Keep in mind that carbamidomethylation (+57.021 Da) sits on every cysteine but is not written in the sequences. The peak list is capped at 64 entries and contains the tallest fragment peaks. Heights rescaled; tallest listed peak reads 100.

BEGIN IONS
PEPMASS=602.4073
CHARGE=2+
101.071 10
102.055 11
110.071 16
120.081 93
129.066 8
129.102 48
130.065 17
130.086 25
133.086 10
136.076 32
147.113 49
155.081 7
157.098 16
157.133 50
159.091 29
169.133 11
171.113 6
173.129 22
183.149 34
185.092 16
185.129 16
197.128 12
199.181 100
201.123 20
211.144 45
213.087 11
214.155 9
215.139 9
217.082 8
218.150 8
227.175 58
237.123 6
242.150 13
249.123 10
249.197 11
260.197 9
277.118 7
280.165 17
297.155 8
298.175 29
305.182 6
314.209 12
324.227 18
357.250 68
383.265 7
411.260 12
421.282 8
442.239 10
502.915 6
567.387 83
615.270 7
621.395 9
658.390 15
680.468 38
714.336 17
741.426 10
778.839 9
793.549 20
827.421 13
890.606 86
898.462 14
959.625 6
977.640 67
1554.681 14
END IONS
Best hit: ILSPLLPLPLK (99%)
Molecular formula: C60H106N12O13 | Theoretical neutral mass: 1202.8002 Da | Error: -0.2 ppm | Cleavages seen: 8 of 10 | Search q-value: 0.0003 | Cleavage: one end was not made by the enzyme
Marked peaks:
mz,ion
129.102,y1-18
130.086,y1-17
147.113,y1
157.098,internal SP-28
173.129,internal LS-28
183.149,internal PL-28
185.092,internal SP
199.181,a2
201.123,internal LS
211.144,internal PL
227.175,b2
260.197,y2
280.165,internal LSP-18
298.175,internal LSP
314.209,b3
324.227,internal PLL
357.250,y3
383.265,a4
411.260,b4
421.282,internal PLLP
567.387,y5
680.468,y6
793.549,y7
890.606,y8
959.625,y9-18
977.640,y9

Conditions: This sample is of Danio rerio origin. The proteins had been digested by trypsin. What were the spectra measured on? Q Exactive. Processing: isotope clusters collapsed and converted to charge 1; other peaks left as measured.